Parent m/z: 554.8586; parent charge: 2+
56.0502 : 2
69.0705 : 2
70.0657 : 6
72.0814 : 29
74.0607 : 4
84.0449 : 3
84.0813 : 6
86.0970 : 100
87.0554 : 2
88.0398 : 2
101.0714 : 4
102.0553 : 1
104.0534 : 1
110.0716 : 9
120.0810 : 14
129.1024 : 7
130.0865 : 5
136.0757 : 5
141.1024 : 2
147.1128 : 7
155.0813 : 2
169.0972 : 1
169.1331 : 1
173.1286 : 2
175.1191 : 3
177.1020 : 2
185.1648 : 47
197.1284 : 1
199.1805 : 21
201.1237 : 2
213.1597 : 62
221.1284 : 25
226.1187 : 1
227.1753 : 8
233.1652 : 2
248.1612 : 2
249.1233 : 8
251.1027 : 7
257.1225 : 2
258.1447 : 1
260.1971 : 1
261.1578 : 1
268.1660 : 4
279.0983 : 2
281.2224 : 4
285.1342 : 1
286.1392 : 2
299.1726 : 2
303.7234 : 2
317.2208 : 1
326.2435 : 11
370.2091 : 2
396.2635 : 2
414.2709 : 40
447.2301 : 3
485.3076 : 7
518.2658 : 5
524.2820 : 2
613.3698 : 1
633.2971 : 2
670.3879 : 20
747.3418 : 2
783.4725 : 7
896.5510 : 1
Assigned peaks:
mz,ion
70.0657,immonium P
72.0814,immonium V
84.0449,immonium Q-17
84.0813,immonium K-17
86.0970,immonium L/I
101.0714,immonium Q
129.1024,y1-18
130.0865,y1-17
141.1024,int AP-28
147.1128,y1
155.0813,int PG
169.0972,int AP
185.1648,a2
199.1805,int LI-28
213.1597,b2
226.1187,int APG
227.1753,int LI
257.1225,int GQA
260.1971,y2
268.1660,int PGL
299.1726,int IGQ
317.2208,y3
326.2435,b3
370.2091,int IGQA
396.2635,y4-18
414.2709,y4
485.3076,y5
613.3698,y6
670.3879,y7
783.4725,y8
896.5510,y9
Top hit: VLIIGQAPGLK
Est. probability: 99%
Modifications: none | Calculated monoisotopic mass: 1107.7016 Da | Intensity explained: 77% | Protein match: Uracil-DNA glycosylase (Udg4) (R53137_KAKDMLNK_00107, A0ABM9MLZ1) | Species: Fructobacillus tropaeoli | Neutral mass: 1107.703 Da | Residues whose order the peaks leave open: V1-L2

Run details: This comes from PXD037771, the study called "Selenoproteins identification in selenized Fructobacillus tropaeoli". The sample material stems from Fructobacillus tropaeoli. Experimental condition: strain: CRL 2034; material: cell-free extract; medium: MRSf; time: 24 h growth; extract: size-exclusion chromatography selenium peak fraction, trypsin digest. The peptides result from digestion with trypsin. Instrument and fragmentation method: Q Exactive HF, HCD.